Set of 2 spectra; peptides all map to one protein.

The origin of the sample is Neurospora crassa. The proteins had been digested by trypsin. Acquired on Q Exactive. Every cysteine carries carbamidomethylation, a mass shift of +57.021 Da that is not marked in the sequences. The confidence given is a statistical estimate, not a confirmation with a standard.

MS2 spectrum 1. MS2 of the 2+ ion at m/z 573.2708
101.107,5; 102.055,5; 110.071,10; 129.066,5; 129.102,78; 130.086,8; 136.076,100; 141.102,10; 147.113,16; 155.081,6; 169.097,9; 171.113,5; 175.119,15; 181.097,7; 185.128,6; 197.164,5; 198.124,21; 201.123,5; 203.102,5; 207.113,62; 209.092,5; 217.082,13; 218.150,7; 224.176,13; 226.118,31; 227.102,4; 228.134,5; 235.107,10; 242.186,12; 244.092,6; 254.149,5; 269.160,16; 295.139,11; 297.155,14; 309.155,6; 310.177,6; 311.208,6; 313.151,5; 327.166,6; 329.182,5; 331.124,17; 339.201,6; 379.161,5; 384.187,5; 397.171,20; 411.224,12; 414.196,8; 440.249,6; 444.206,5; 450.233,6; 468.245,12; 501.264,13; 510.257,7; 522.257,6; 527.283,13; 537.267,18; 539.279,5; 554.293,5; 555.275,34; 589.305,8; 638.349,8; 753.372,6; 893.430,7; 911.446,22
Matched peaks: 147.113 is y(1), 310.177 is y(2), 411.224 is y(3), 539.279 is y(4), 638.349 is y(5), 753.372 is y(6), 911.446 is y(8), 235.107 is b(2), 129.102 is y(1)-H2O, 130.086 is y(1)-NH3, 522.257 is y(4)-NH3, 893.430 is y(8)-H2O, 207.113 is a(2), 329.182 is internal VQT, 444.206 is internal TDVQ, 101.107 is immonium K, 136.076 is immonium Y
Top candidate: AYGTDVQTYK
Probability: 90%

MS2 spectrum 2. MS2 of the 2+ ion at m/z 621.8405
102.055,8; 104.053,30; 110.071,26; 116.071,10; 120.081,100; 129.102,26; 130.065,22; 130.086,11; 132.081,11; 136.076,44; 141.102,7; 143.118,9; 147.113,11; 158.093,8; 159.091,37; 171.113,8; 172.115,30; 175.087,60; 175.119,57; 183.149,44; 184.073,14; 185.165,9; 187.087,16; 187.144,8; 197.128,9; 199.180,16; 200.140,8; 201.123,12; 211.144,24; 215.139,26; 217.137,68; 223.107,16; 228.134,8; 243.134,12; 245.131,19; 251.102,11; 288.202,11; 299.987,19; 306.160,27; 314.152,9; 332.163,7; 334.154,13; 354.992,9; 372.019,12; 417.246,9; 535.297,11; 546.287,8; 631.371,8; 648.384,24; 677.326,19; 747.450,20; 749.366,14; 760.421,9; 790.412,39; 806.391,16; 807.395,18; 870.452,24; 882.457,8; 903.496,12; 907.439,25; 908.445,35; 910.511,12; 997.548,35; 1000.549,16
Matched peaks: 175.119 is y(1), 417.246 is y(3), 546.287 is y(4), 677.326 is y(5), 790.412 is y(6), 903.496 is y(7), 1000.549 is y(8), 243.134 is b(2), 158.093 is y(1)-NH3, 215.139 is a(2), 102.055 is immonium E, 104.053 is immonium M
Top candidate: LEPIIMELER
Probability: 99%

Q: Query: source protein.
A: fructose-2,6-bisphosphate 2-phosphatase (NCU09347, Q7S2P1).

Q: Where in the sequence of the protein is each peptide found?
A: LEPIIMELER (353-362), AYGTDVQTYK (407-416).

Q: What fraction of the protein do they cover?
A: 20 of 447 residues; coverage 4%.